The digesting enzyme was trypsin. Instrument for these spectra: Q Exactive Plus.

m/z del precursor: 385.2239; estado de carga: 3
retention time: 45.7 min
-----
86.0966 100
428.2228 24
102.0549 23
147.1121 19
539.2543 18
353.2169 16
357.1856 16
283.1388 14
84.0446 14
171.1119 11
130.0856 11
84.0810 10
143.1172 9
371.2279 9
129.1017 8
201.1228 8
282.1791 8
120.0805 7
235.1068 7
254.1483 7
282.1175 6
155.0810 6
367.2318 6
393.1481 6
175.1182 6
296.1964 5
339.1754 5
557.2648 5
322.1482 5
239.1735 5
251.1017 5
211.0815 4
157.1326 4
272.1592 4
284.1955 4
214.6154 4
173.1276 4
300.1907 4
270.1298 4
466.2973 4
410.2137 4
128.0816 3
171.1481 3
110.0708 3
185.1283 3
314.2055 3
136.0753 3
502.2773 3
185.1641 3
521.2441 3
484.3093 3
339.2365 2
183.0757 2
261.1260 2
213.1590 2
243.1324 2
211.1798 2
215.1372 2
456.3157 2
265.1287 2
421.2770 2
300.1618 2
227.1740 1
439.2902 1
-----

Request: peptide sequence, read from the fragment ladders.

The precursor ion (m/z 385.2239, charge 3+) has a neutral mass of 1152.650 Da.

y series (read from the C-terminus; start 19.018, water plus a proton):
y1 147.1121: +128.0943 = K
y2 300.1618: +153.0497 = H(+15.99)
y3 357.1856: +57.0238 = G
y4 428.2228: +71.0372 = A
y5 557.2648: +129.0420 = E
Whole peptide (MH+) minus the last y ion: 596.39 = a gap (residues unknown)

Reading the b ions from the N-terminus, with a proton (1.007) as the start:
b2 171.1119: +170.1046 = maybe A + V, or G + L/I; order not shown
b3 284.1955: +113.0836 = L/I
b4 371.2279: +87.0324 = S
b5 484.3093: +113.0814 = L/I

Across the two ladders, b 484.3093 to the complement of y 557.2648: 113.09 = L/I

Sequence with mass gaps: [170.1046]LSLLEAGH(+15.99)K. Each L may be isoleucine.

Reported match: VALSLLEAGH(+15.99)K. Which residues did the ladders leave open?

Gap 170.1046 -> VA (170.106)
Peptide mass: 1152.650 Da (calculated).

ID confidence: highly likely
Fragment annotation:
mz,ion
84.04,imm. E-18
84.08,imm. K-17
86.10,imm. L/I
102.05,imm. E
110.07,imm. H
129.10,y1-18
130.09,y1-17
143.12,a2
147.11,y1
157.13,internal-AL-28
171.11,b2
173.13,internal-LS-28
185.13,internal-AL
201.12,internal-LS
211.08,internal-GH(+15.99)
214.62,y4(2+)
215.14,internal-LE-28
227.17,internal-LL
243.13,internal-LE
254.15,internal-ALS-18
270.13,y5-18(2+)
272.16,internal-ALS
282.12,internal-AGH(+15.99)
283.14,y2-17
284.20,b3
296.20,internal-LSL-18
300.16,y2
314.21,internal-LSL
339.18,y3-18
353.22,b4-18
357.19,y3
371.23,b4
410.21,y4-18
428.22,y4
456.32,a5
466.30,b5-18
484.31,b5
539.25,y5-18
557.26,y5